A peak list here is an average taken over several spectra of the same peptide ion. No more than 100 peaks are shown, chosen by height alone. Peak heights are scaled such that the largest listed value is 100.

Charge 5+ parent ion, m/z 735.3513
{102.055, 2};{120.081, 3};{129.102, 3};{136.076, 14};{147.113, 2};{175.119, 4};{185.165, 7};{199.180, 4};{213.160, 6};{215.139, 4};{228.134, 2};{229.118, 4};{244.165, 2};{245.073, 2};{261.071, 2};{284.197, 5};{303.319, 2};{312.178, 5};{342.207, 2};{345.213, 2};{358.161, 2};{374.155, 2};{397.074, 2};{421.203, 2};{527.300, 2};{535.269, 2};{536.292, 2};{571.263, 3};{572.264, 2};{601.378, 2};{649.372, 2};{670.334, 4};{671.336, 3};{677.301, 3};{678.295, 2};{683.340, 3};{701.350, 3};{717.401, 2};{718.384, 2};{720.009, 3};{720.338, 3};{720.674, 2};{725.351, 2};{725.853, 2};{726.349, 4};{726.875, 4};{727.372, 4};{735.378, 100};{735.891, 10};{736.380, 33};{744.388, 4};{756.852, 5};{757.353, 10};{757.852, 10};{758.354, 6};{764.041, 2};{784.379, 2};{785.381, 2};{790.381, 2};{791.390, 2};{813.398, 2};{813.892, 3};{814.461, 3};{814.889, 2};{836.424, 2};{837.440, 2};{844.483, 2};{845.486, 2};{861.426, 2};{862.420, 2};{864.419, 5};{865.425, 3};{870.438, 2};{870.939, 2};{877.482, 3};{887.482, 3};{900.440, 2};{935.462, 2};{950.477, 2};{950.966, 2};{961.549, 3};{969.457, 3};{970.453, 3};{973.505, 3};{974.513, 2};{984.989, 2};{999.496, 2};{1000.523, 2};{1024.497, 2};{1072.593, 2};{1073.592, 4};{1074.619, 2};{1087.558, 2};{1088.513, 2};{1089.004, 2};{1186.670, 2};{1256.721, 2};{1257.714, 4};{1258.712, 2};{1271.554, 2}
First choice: RAEGISSYYDELIEM[Oxidation]TSYWHLLGEGTHTVNGK, strong, 90%
Formula: C162H242N42O54S
Theoretical neutral mass: 3671.7202 Da
Species: Escherichia coli
Order taken from the database: R1-I5, Y9-E11, T16-L22, G23-G31
Ion assignments: 102.06 -> Imm-E, 129.10 -> y1-H2O, 136.08 -> Imm-Y, 147.11 -> y1, 527.30 -> b5, 683.34 -> b7-H2O, 701.35 -> b7, 813.89 -> b14^2, 836.42 -> a8, 837.44 -> a8 13C, 864.42 -> b8, 865.43 -> b8 13C, 950.48 -> y17^2, 950.97 -> y17^2 13C, 999.50 -> y10, 1088.51 -> y19^2, 1089.00 -> y19^2 13C, 1271.55 -> b11

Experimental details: Biological source: Escherichia coli. The fragments were produced by HCD.